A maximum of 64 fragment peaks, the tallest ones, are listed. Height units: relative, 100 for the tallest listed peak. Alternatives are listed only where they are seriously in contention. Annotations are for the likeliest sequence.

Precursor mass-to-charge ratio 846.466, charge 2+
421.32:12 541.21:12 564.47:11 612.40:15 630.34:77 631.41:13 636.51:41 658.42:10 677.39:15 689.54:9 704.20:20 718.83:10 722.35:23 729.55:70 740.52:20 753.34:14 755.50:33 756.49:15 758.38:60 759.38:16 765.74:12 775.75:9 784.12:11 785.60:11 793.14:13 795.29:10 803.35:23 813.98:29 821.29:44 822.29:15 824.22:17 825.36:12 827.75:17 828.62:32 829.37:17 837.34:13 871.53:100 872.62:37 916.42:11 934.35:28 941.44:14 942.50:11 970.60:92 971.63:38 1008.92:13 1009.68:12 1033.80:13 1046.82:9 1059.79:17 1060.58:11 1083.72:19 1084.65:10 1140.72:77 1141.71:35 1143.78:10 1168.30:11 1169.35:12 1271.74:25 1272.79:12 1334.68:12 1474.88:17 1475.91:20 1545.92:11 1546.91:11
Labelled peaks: y6-H2O+ 612.40 | y6+ 630.34 | y6+ M+1 631.41 | y12++ 636.51 | b7-H2O+ 704.20 | b7+ 722.35 | y14++ 729.55 | y7-H2O+ 740.52 | y7+ 758.38 | y7+ M+1 759.38 | b8-H2O+ 803.35 | b8+ 821.29 | b8+ M+1 822.29 | p-H2O++ 837.34 | y8+ 871.53 | y8+ M+1 872.62 | b9-H2O+ 916.42 | b9+ 934.35 | y9+ 970.60 | y9+ M+1 971.63 | y10+ 1083.72 | y10+ M+1 1084.65 | y11+ 1140.72 | y11+ M+1 1141.71 | y12+ 1271.74 | y12+ M+1 1272.79 | b14+ 1474.88 | b14+ M+1 1475.91 | b15+ 1545.92 | b15+ M+1 1546.91
Top candidate: YAGEMGLVIKPMAIAK, probability 99%
Modifications: none
Monoisotopic mass: 1690.9150 Da
Cleavages seen: 10 of 15
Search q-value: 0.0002
Precursor neutral mass: 1690.917 Da
Order taken from the database: Y1-A2, G3-E4, P11-I14

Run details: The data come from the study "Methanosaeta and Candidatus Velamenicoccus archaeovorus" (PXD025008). The sample: run type: fraction series; organism: Methanosaeta and Candidatus Velamenicoccus archaeovorus (enrichment culture); material: cells; medium: methanogenic medium with limonene as carbon source; extract: 10 000 S pellet (10kS cells); fraction: gel slice 01. Enzyme: trypsin. The mass spectrometer used was LTQ Orbitrap Velos, with CID as the fragmentation method. MS2 resolution: low (0.5 m/z tolerance).